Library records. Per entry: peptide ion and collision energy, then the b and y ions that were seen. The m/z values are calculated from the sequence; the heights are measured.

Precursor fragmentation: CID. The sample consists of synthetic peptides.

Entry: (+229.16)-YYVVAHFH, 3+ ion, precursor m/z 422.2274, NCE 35
825.471 | 3 b5
754.434 | 19 b4
709.378 | 1 y6
655.365 | 100 b3
610.310 | 54 y5
556.297 | 73 b2
555.303 | 10 b7²⁺
511.241 | 88 y4
481.768 | 17 b6²⁺
440.204 | 27 y3
436.724 | 1 y7²⁺
393.234 | 9 b1
355.193 | 3 y6²⁺
305.658 | 41 y5²⁺
303.145 | 17 y2
256.124 | 23 y4²⁺
220.606 | 11 y3²⁺
156.077 | 6 y1

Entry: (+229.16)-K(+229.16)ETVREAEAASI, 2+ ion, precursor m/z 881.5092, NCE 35
1472.847 | 3 b9
1401.810 | 3 b8
1201.730 | 2 b6
1175.590 | 12 y11
1072.688 | 2 b5
1046.548 | 20 y10
945.500 | 8 y9
916.587 | 5 b4
846.432 | 10 y8
817.518 | 29 b3
815.962 | 66 b11²⁺
772.446 | 100 b10²⁺
736.927 | 41 b9²⁺
716.471 | 17 b2
701.409 | 92 b8²⁺
636.887 | 14 b7²⁺
601.369 | 15 b6²⁺
588.299 | 5 y11²⁺
587.428 | 22 b1
473.254 | 2 y9²⁺

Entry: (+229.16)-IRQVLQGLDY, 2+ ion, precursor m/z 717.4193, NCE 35
1137.731 | 3 b8
1091.584 | 2 y9
1024.646 | 4 b7
967.625 | 6 b6
839.566 | 8 b5
726.482 | 3 b4
708.356 | 9 y6
627.414 | 100 b3
595.272 | 2 y5
569.369 | 23 b8²⁺
512.827 | 23 b7²⁺
499.355 | 3 b2
484.316 | 9 b6²⁺
420.287 | 3 b5²⁺
343.254 | 2 b1
297.108 | 3 y2

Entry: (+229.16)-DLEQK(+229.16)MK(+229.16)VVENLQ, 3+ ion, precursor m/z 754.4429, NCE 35
1058.641 | 73 y7
1001.584 | 100 b11²⁺
959.066 | 45 y12²⁺
944.563 | 45 b10²⁺
902.524 | 9 y11²⁺
880.041 | 50 b9²⁺
838.003 | 27 y10²⁺
830.507 | 50 b8²⁺
780.973 | 41 b7²⁺
773.973 | 5 y9²⁺
715.382 | 9 b4
701.383 | 5 y6
602.314 | 9 y5
587.324 | 100 b3
536.824 | 18 b5²⁺
458.281 | 5 b2
345.197 | 23 b1

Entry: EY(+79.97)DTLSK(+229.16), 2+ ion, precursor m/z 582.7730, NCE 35
792.466 | 5 y5
789.270 | 4 b6
702.238 | 15 b5
677.440 | 5 y4
589.154 | 1 b4
576.392 | 14 y3
518.252 | 1 y6²⁺
488.106 | 3 b3
463.308 | 100 y2
376.276 | 30 y1
373.080 | 6 b2

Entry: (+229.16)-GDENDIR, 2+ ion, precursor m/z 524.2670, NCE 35
873.415 | 3 b6
761.342 | 31 y6
760.331 | 100 b5
646.315 | 4 y5
531.261 | 1 b3
517.273 | 1 y4
403.230 | 1 y3
402.219 | 5 b2
288.203 | 76 y2
175.119 | 4 y1

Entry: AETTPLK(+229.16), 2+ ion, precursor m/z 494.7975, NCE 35
788.508 | 7 y5
687.460 | 8 y4
613.319 | 11 b6
586.413 | 100 y3
489.360 | 5 y2
459.279 | 15 y6²⁺
403.182 | 26 b4
394.758 | 14 y5²⁺
376.276 | 30 y1
344.234 | 9 y4²⁺
302.135 | 5 b3
201.087 | 5 b2

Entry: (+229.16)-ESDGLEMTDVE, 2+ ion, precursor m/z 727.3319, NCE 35
1306.603 | 22 b10
1207.535 | 100 b9
1092.508 | 28 b8
991.460 | 50 b7
860.420 | 61 b6
731.377 | 17 b5
618.293 | 33 b4
594.244 | 17 y5
561.272 | 11 b3
463.203 | 17 y4
446.245 | 6 b2
362.156 | 11 y3
247.129 | 11 y2

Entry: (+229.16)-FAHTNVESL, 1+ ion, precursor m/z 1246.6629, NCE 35
1115.568 | 30 b8
1028.536 | 100 b7
899.494 | 64 b6
870.432 | 13 y8
800.425 | 48 b5
799.394 | 17 y7
686.382 | 16 b4
585.335 | 23 b3
448.276 | 11 b2
377.239 | 4 b1

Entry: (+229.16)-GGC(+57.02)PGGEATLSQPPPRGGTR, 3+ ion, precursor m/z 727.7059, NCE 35
1344.641 | 24 b12
1337.728 | 2 y13
1216.583 | 12 b11
1165.644 | 3 y11
1129.551 | 10 b10
1052.560 | 8 y10
1016.467 | 32 b9
1003.999 | 41 b19²⁺
965.528 | 3 y9
953.476 | 5 b18²⁺
947.963 | 29 y19²⁺
924.965 | 3 b17²⁺
919.452 | 8 y18²⁺
915.419 | 32 b8
896.454 | 29 b16²⁺
844.382 | 76 b7
839.437 | 88 y17²⁺
837.469 | 58 y8
790.911 | 7 y16²⁺
762.400 | 7 y15²⁺
740.416 | 8 y7
733.889 | 2 y14²⁺
715.339 | 34 b6
669.368 | 100 y13²⁺
658.318 | 27 b5
643.363 | 3 y6
633.849 | 8 y12²⁺
601.297 | 5 b4
583.325 | 14 y11²⁺
526.783 | 12 y10²⁺
504.244 | 90 b3
483.267 | 7 y9²⁺
419.238 | 64 y8²⁺
390.210 | 19 y4
370.712 | 7 y7²⁺
344.213 | 8 b2
287.192 | 5 b1

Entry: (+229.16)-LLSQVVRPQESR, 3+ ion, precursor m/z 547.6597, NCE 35
869.566 | 2 b6
770.497 | 6 b5
733.930 | 11 b11²⁺
690.414 | 100 b10²⁺
671.429 | 8 b4
649.862 | 6 y11²⁺
625.893 | 8 b9²⁺
616.305 | 13 y5
593.320 | 3 y10²⁺
561.863 | 1 b8²⁺
519.252 | 2 y4
513.337 | 12 b7²⁺
485.775 | 2 y8²⁺
456.338 | 6 b2
391.194 | 1 y3
343.254 | 4 b1
308.656 | 2 y5²⁺
262.151 | 29 y2
175.119 | 3 y1

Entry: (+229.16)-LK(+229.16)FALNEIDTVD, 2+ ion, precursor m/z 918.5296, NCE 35
1502.898 | 1 b9
1493.805 | 1 y11
1387.871 | 3 b8
1274.787 | 3 b7
1145.745 | 2 b6
1031.702 | 5 b5
852.011 | 47 b11²⁺
847.581 | 7 b3
805.357 | 6 y7
802.477 | 42 b10²⁺
751.953 | 100 b9²⁺
700.512 | 5 b2
694.439 | 30 b8²⁺
691.314 | 1 y6
637.897 | 39 b7²⁺
573.376 | 9 b6²⁺
343.254 | 1 b1

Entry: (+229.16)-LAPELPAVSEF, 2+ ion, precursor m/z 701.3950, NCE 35
1236.704 | 1 b10
1107.661 | 9 b9
1059.536 | 4 y10
1020.629 | 41 b8
988.499 | 10 y9
921.561 | 11 b7
850.524 | 1 b6
762.403 | 4 y7
753.471 | 52 b5
649.319 | 38 y6
640.387 | 7 b4
552.266 | 2 y5
511.344 | 100 b3
481.229 | 7 y4
414.291 | 9 b2
382.161 | 11 y3
343.254 | 4 b1
295.129 | 3 y2